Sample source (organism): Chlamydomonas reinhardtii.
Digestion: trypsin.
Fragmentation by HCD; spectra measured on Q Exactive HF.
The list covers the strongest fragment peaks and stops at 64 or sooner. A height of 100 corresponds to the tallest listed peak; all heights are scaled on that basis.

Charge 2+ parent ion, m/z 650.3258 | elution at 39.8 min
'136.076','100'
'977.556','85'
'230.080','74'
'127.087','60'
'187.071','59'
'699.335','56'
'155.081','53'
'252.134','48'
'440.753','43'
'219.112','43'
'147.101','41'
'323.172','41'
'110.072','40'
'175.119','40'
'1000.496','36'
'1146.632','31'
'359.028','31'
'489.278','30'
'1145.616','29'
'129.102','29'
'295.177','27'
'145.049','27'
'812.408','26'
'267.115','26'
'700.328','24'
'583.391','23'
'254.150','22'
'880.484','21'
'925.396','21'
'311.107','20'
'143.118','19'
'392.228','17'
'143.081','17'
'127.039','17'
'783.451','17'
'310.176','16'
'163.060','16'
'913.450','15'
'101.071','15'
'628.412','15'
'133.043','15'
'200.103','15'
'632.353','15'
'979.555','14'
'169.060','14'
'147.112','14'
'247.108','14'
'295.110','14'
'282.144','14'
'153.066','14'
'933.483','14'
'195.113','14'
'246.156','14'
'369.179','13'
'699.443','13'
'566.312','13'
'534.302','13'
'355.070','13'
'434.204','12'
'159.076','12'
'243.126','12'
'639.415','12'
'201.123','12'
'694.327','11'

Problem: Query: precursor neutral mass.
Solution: Evaluating 2 × (m/z − 1.00728) gives 1298.637 Da.

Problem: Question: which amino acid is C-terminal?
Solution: It is lysine (K).

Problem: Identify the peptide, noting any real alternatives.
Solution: EGLSTLGSSGTYK
Estimated confidence: 0.99

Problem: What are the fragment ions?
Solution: 129.102: y1-H2O+; 136.076: Y immonium; 147.112: y1+; 159.076: a2+; 169.060: b2-H2O+; 187.071: b2+; 282.144: b3-H2O+; 310.176: y2+; 369.179: b4-H2O+; 699.335: y7+; 812.408: y8+; 913.450: y9+; 1000.496: y10+
Probable second peptide in the scan: GPPAPPPAVAAAQR (2+, m/z 650.36): 155.081: b2+; 175.119: y1+; 252.134: b3+; 323.172: b4+; 783.451: y8+; 977.556: y10+